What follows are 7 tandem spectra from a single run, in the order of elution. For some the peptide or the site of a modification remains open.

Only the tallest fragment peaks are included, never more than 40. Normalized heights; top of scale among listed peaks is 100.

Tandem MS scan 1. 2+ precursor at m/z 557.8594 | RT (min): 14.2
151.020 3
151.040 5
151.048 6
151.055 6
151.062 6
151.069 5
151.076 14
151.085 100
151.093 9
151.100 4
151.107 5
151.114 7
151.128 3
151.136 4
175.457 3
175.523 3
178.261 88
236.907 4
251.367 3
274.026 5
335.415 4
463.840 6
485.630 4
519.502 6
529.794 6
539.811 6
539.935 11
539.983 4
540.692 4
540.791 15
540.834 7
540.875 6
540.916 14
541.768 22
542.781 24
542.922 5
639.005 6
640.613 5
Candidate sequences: unassigned

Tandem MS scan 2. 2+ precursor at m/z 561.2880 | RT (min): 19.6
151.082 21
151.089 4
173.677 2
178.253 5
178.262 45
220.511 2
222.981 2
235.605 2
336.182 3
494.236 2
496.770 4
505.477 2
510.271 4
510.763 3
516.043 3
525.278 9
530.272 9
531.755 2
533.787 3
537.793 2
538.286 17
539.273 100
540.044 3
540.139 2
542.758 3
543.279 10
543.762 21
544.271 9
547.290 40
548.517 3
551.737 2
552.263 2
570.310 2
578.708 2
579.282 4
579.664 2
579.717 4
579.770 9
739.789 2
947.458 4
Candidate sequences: unassigned

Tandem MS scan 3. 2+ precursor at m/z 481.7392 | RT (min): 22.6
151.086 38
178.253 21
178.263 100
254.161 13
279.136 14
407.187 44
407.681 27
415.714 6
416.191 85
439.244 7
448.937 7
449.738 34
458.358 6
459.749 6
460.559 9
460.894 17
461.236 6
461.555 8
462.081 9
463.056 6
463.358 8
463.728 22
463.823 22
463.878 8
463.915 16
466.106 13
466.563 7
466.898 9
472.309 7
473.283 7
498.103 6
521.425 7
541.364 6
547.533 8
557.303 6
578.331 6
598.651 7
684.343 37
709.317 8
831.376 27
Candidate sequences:
* RPNGTSAM(ox)L [0.45]
* none of these [0.55]
Fragment assignments:
- b(8)++, 416.191
- b(8)-H2O++, 407.187
- b(7)+, 684.343
- prec-CH4SO++, 449.738
- b(8)+, 831.376
- b(8)-NH3++, 407.681
- y(2)+, 279.136
- b(2)+, 254.161
- y(7)+, 709.317

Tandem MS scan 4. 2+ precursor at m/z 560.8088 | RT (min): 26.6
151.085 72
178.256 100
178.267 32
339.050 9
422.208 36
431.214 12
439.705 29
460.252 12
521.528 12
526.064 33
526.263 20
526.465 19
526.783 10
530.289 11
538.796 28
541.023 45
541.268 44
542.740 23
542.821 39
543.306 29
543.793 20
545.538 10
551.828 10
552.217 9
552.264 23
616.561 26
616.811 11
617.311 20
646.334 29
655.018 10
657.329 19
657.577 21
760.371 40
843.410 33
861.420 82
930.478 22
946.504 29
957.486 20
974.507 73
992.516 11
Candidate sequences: no peptide assigned

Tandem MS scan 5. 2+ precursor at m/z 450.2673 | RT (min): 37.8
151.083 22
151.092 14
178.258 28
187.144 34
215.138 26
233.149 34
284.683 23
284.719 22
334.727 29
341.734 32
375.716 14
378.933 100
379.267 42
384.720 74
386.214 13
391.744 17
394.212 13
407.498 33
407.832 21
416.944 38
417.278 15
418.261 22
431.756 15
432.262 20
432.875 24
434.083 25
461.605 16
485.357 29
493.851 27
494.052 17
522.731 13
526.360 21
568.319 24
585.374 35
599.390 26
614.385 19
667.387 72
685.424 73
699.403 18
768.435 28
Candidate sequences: unassigned

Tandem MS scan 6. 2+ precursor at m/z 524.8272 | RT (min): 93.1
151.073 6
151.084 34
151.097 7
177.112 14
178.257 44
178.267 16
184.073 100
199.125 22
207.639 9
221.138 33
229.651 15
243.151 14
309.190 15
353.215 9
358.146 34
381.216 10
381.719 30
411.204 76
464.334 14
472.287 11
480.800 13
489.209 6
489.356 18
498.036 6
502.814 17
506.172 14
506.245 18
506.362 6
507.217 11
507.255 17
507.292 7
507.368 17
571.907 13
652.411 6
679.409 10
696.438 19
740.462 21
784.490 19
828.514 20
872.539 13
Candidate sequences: no peptide assigned

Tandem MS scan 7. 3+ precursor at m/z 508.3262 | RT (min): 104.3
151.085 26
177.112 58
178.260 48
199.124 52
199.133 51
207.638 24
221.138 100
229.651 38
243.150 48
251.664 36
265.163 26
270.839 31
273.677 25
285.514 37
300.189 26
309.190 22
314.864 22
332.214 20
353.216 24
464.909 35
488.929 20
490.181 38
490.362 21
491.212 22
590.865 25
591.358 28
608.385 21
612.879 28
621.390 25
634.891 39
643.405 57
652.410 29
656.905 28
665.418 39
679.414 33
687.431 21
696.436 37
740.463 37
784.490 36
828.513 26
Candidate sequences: unidentified

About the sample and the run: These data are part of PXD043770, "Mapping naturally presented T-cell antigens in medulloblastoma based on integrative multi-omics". Derived from Homo sapiens. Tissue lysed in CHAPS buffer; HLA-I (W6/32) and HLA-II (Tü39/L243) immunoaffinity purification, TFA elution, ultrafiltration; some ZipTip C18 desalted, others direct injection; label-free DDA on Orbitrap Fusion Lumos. Conditions of this sample: material: brain tumor tissue; clinical group: medulloblastoma; extract: HLA class I immunoprecipitation (W6/32). Peptides analyzed as is, no protease digest. Precursors were fragmented using CID; instrument: Orbitrap Fusion Lumos.